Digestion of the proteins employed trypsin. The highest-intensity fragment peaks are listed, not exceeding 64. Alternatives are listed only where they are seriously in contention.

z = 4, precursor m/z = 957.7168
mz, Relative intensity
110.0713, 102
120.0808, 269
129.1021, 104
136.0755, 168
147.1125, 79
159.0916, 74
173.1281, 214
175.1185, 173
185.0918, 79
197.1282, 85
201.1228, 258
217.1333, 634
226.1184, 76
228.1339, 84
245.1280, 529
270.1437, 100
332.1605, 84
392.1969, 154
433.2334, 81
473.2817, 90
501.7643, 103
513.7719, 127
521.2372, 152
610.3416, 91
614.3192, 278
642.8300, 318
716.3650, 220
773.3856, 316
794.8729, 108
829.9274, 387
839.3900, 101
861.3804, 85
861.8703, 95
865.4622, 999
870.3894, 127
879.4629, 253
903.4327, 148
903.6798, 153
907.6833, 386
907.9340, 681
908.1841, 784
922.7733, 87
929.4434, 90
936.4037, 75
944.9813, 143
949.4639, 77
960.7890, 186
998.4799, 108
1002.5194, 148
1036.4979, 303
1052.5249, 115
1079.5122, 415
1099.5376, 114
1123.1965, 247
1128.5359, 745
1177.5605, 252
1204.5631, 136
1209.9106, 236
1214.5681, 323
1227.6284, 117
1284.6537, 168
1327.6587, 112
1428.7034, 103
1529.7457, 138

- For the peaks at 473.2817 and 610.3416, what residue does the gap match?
  A residue mass of 137.0589, that of histidine (H), matches the observed gap of 137.0599.

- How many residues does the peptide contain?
  A total of 33 residues.

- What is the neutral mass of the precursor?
  Neutral mass: 3826.838 Da; formula: (m/z − 1.00728) × 4.

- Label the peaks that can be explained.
  - 110.0713: imm. H
- 120.0808: imm. F
- 173.1281: a(2)
- 175.1185: y(1)
- 185.0918: internal SP
- 201.1228: b(2)
- 217.1333: internal PF-CO
- 226.1184: internal PQ
- 228.1339: internal NL
- 245.1280: internal PF
- 332.1605: internal SPF
- 392.1969: internal PFF
- 433.2334: y(8)²⁺
- 473.2817: y(4)
- 501.7643: y(9)²⁺
- 521.2372: internal PFFE
- 610.3416: y(5)
- 614.3192: y(11)²⁺
- 642.8300: y(12)²⁺
- 716.3650: y(13)²⁺
- 773.3856: y(14)²⁺
- 829.9274: y(15)²⁺
- 865.4622: y(8)
- 879.4629: y(16)²⁺
- 907.6833: y(31)⁴⁺
- 907.9340: y(31)⁴⁺ M+1
- 908.1841: y(31)⁴⁺ M+2
- 922.7733: y(24)³⁺
- 929.4434: y(32)⁴⁺
- 944.9813: y(17)²⁺
- 960.7890: y(25)³⁺
- 998.4799: y(26)³⁺
- 1002.5194: y(9)
- 1036.4979: y(27)³⁺
- 1052.5249: y(19)²⁺
- 1079.5122: y(28)³⁺
- 1128.5359: y(29)³⁺
- 1177.5605: y(30)³⁺
- 1209.9106: y(31)³⁺
- 1227.6284: y(11)
- 1284.6537: y(12)

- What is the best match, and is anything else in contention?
  LSPFFENLNFERDDNTMVINFGPQHPSAHGQLR
Posterior probability: 99%